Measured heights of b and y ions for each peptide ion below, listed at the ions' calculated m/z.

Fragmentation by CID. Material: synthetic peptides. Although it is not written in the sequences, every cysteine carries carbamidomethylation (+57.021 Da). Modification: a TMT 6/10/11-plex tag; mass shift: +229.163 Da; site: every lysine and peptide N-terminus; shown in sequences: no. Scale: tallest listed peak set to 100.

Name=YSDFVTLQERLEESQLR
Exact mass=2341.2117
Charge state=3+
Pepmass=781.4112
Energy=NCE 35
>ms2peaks
288.203, 1 "y2"
393.234, 4 "b1"
416.262, 1 "y3"
480.266, 3 "b2"
503.294, 29 "y4"
515.786, 12 "y8²⁺"
580.307, 1 "y9²⁺"
595.292, 45 "b3"
632.336, 18 "y5"
644.336, 2 "y10²⁺"
700.878, 4 "y11²⁺"
734.885, 9 "b10²⁺"
742.361, 17 "b4"
751.402, 8 "y12²⁺"
761.379, 13 "y6"
791.427, 4 "b11²⁺"
800.936, 3 "y13²⁺"
841.429, 18 "b5"
855.949, 37 "b12²⁺"
874.463, 100 "y7"
920.470, 53 "b13²⁺"
931.984, 7 "y15²⁺"
942.477, 11 "b6"
963.986, 6 "b14²⁺"
975.500, 24 "y16²⁺"
1028.015, 44 "b15²⁺"
1030.564, 2 "y8"
1055.561, 5 "b7"
1084.557, 28 "b16²⁺"
1183.620, 3 "b8"
1312.662, 4 "b9"
END

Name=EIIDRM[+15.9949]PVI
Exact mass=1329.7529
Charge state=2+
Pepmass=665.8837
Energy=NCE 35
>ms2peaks
231.170, 3 "y2"
359.213, 2 "b1"
428.758, 4 "b5²⁺"
472.297, 2 "b2"
502.276, 10 "b6²⁺"
550.802, 100 "b7²⁺"
585.381, 2 "b3"
600.336, 19 "b8²⁺"
631.360, 6 "y5"
700.408, 10 "b4"
746.387, 1 "y6"
856.509, 2 "b5"
859.471, 2 "y7"
972.555, 1 "y8"
1100.597, 5 "b7"
END

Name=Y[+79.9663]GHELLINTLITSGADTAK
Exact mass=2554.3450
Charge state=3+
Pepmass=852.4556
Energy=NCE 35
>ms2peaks
334.144, 1 "b3²⁺"
367.716, 1 "y5²⁺"
376.276, 34 "y1"
396.227, 1 "y6²⁺"
398.665, 3 "b4²⁺"
447.313, 17 "y2"
455.207, 7 "b5²⁺"
473.200, 10 "b1"
490.267, 5 "y8²⁺"
511.749, 8 "b6²⁺"
546.809, 3 "y9²⁺"
548.361, 19 "y3"
568.291, 11 "b7²⁺"
603.351, 5 "y10²⁺"
625.313, 13 "b8²⁺"
653.874, 6 "y11²⁺"
663.387, 28 "y4"
667.280, 50 "b3"
675.836, 11 "b9²⁺"
710.896, 8 "y12²⁺"
732.378, 45 "b10²⁺"
734.425, 20 "y5"
767.438, 5 "y13²⁺"
788.921, 100 "b11²⁺"
791.446, 63 "y6"
796.323, 13 "b4"
823.980, 18 "y14²⁺"
839.444, 5 "b12²⁺"
878.478, 30 "y7"
880.522, 3 "y15²⁺"
882.960, 7 "b13²⁺"
909.407, 6 "b5"
911.471, 15 "b14²⁺"
945.043, 6 "y16²⁺"
946.990, 30 "b15²⁺"
979.526, 54 "y8"
1004.503, 57 "b16²⁺"
1013.573, 3 "y17²⁺"
1022.491, 8 "b6"
1042.083, 2 "y18²⁺"
1055.027, 26 "b17²⁺"
1090.546, 39 "b18²⁺"
1092.610, 28 "y9"
1135.575, 13 "b7"
1205.694, 7 "y10"
1249.618, 2 "b8"
1306.742, 3 "y11"
1350.666, 1 "b9"
1420.785, 5 "y12"
1463.750, 3 "b10"
1576.834, 3 "b11"
END

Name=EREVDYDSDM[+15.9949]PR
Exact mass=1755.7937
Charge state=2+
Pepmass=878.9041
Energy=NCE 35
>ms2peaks
272.172, 2 "y2"
359.213, 4 "b1"
368.650, 1 "y6²⁺"
419.207, 26 "y3"
515.314, 2 "b2"
557.229, 21 "y9²⁺"
568.775, 1 "b7²⁺"
621.266, 37 "y5"
621.751, 13 "y10²⁺"
644.357, 2 "b3"
669.804, 4 "b9²⁺"
699.801, 6 "y11²⁺"
736.293, 1 "y6"
743.425, 3 "b4"
791.848, 2 "b11²⁺"
858.452, 100 "b5"
899.356, 44 "y7"
1113.452, 2 "y9"
1136.542, 58 "b7"
1223.574, 1 "b8"
1242.494, 2 "y10"
1338.601, 49 "b9"
1485.636, 2 "b10"
1582.689, 1 "b11"
END

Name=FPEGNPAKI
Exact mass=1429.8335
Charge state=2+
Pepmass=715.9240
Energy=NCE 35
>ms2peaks
377.239, 46 "b1"
474.291, 2 "b2"
489.360, 9 "y2"
527.808, 9 "y8²⁺"
560.397, 2 "y3"
603.334, 17 "b3"
650.377, 48 "b8²⁺"
657.450, 30 "y4"
660.355, 5 "b4"
771.493, 3 "y5"
774.398, 17 "b5"
828.514, 24 "y6"
871.451, 1 "b6"
942.488, 6 "b7"
957.557, 3 "y7"
1054.609, 100 "y8"
END

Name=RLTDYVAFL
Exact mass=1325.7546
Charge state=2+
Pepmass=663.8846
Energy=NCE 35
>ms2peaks
279.170, 9 "y2"
350.207, 2 "y3"
358.219, 30 "b4²⁺"
386.271, 1 "b1"
439.750, 13 "b5²⁺"
489.285, 32 "b6²⁺"
524.803, 100 "b7²⁺"
598.337, 93 "b8²⁺"
600.403, 2 "b3"
612.339, 3 "y5"
715.430, 22 "b4"
878.493, 6 "b5"
977.562, 16 "b6"
1048.599, 34 "b7"
1195.667, 3 "b8"
END

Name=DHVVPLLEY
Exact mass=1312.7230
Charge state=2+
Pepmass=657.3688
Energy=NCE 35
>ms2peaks
311.124, 1 "y2"
340.700, 3 "b4²⁺"
389.226, 3 "b5²⁺"
424.208, 2 "y3"
445.768, 18 "b6²⁺"
482.256, 2 "b2"
502.311, 16 "b7²⁺"
566.832, 60 "b8²⁺"
581.324, 10 "b3"
634.345, 56 "y5"
680.393, 100 "b4"
733.413, 4 "y6"
890.530, 10 "b6"
1003.614, 13 "b7"
END